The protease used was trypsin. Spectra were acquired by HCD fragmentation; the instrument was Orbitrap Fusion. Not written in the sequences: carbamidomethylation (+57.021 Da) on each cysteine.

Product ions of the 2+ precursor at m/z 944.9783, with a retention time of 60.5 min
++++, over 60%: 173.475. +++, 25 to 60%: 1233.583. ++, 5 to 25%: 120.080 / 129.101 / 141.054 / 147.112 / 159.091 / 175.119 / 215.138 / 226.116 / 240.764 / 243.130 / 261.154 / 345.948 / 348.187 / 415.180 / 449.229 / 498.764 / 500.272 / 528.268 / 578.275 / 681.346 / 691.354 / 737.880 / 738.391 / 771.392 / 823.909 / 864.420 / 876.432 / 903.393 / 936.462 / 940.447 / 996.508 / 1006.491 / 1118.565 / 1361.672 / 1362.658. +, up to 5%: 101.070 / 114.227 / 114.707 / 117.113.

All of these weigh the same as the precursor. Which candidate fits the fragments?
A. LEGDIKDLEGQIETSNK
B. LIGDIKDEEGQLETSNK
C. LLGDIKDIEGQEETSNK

Choose A, LEGDIKDLEGQIETSNK. Matched b and y ions stand at 17 for A, 8 for B and 6 for C.

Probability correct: 0.99
Peak identities:
y1	147.112
y2	261.154
y3	348.187
y4	449.229
y5	578.275
y6	691.354
y8	876.432
y10	1118.565
y11	1233.583
y12	1361.672
y12^2	681.346
y13^2	737.880
y15^2	823.909
b2	243.130
b4	415.180
b5	528.268
b7	771.392
y1-H2O	129.101
b9-NH3	996.508
a2	215.138
prec-NH3^2	936.462
imm. Q	101.070